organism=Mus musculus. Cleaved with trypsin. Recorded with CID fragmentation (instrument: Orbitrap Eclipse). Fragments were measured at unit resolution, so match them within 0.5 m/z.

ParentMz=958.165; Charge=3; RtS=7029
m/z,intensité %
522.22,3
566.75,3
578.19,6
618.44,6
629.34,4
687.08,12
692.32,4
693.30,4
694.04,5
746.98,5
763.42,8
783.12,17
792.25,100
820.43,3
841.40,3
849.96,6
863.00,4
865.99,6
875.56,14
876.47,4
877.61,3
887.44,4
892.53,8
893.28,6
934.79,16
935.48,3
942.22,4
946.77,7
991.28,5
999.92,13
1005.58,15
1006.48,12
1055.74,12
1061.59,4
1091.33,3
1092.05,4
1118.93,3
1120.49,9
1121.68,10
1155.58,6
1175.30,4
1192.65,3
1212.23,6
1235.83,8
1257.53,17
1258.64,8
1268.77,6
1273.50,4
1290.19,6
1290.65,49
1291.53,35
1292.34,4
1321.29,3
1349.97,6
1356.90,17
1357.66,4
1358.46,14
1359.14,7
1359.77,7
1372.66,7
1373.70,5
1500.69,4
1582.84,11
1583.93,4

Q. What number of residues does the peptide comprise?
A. Number of residues: 21.

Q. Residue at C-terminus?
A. Arginine, i.e. R.

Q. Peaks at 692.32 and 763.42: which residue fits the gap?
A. Gap of 71.10 observed, consistent with residue mass 71.04 for alanine (A).

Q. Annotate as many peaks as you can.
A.
792.25  y13++
1290.65  b8
1291.53  b8 iso1
1257.53  y10
783.12  y13-H2O++
934.79  b13++
1005.58  y8
875.56  b5
999.92  y16++
1006.48  y8 iso1
1055.74  b15++
687.08  y11++
1582.84  y13
1120.49  y9
763.42  y6
892.53  y7
1258.64  y10 iso1
1372.66  y11
618.44  b3
1373.70  y11 iso1
1583.93  y13 iso1
1061.59  b6
692.32  y5
629.34  y10++
876.47  b5 iso1
1500.69  b10

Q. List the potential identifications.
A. (tmtpro)-VTLQEWNDPLDHDLEAQLIYR
Confidence: almost certain

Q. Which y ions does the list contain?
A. y5, y6, y7, y8, y9, y10, y11, y13 and y16.

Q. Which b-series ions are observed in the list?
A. b3, b5, b6, b8, b10, b13 and b15.

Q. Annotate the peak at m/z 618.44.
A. m/z 618.44 represents b3, namely the first 3 residues (VTL), charge 1+.